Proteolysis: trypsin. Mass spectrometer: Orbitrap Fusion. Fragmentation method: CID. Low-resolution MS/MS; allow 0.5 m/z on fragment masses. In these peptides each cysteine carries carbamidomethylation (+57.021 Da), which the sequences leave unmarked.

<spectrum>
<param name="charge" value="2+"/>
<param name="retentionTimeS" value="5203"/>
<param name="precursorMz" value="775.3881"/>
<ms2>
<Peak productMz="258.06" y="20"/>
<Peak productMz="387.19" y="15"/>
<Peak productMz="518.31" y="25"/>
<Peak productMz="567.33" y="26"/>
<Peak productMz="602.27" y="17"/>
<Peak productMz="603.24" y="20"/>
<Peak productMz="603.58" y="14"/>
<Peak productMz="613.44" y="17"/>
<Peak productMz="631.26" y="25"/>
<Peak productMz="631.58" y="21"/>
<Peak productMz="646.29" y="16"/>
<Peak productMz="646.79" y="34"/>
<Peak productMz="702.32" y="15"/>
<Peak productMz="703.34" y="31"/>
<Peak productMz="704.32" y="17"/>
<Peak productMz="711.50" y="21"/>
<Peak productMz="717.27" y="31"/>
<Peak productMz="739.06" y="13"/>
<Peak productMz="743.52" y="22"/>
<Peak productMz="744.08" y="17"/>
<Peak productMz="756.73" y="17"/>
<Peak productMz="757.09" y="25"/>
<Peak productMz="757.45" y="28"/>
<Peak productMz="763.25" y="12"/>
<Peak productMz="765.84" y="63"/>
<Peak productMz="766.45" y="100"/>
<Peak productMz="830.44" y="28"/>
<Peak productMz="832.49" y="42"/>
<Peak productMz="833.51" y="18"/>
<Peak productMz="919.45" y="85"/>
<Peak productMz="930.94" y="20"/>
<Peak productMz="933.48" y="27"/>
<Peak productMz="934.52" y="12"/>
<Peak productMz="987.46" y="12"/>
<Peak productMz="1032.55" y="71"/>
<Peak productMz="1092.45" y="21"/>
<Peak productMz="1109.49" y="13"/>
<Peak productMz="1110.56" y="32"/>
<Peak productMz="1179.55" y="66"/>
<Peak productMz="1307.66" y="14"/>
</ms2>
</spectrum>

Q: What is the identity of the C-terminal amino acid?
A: Lysine, written K.

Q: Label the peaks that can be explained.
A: [(646.29, "y6"), (717.27, "y7 +A"), (832.49, "y8 +D"), (919.45, "y9 +S"), (1032.55, "y10 +L"), (1179.55, "y11 +M[Oxidation]"), (646.79, "y12²⁺ +I"), (703.34, "y13²⁺ +L"), (258.06, "b3 +SGL"), (518.31, "b5 +IM[Oxidation]"), (631.26, "b6 +L"), (613.44, "b6-H2O"), (603.24, "a6"), (766.45, "precursor-H2O²⁺")]

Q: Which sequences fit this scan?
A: SGLIM[Oxidation]LSDADGDIVK, probability 99%

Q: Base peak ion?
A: The peak at m/z 766.45 is the ion precursor-H2O²⁺, which here means the whole peptide after loss of water.